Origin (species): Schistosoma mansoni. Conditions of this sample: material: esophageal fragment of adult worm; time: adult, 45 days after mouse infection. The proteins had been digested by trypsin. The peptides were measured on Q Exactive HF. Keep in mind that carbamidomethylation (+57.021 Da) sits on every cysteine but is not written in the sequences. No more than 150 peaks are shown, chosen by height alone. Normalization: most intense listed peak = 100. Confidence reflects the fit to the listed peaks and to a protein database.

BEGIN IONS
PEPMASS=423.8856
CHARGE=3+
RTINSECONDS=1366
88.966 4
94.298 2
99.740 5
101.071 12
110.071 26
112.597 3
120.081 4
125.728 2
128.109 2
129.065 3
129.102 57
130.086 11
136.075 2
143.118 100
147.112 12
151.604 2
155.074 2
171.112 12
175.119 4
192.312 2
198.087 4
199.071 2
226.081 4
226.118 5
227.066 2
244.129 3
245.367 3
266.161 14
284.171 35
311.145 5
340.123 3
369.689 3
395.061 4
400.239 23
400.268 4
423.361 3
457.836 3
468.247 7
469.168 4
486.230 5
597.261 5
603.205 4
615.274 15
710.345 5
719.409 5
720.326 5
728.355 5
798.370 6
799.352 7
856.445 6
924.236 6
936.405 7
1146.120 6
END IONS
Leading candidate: GLQDKIESDHK - confident
Mods: none | Elemental formula: C53H88N16O20 | Error: -0.9 ppm | Share of listed intensity explained: 68% | Bonds covered: 7 of 10 | Organism: Schistosoma mansoni | Residues whose order the peaks leave open: G1-L2, Q3-D4, S8-D9
Marked peaks: 147.112 -> y1+ +K, 284.171 -> y2+ +H, 486.230 -> y4+ +SD, 615.274 -> y5+ +E, 728.355 -> y6+ +I, 856.445 -> y7+ +K, 171.112 -> b2+ +GL, 129.102 -> y1-H2O+, 130.086 -> y1-NH3+, 266.161 -> y2-H2O+, 597.261 -> y5-H2O+, 710.345 -> y6-H2O+, 143.118 -> a2+, 244.129 -> int(DK), 340.123 -> int(SDH), 469.168 -> int(ESDH), 101.071 -> immonium Q, 110.071 -> immonium H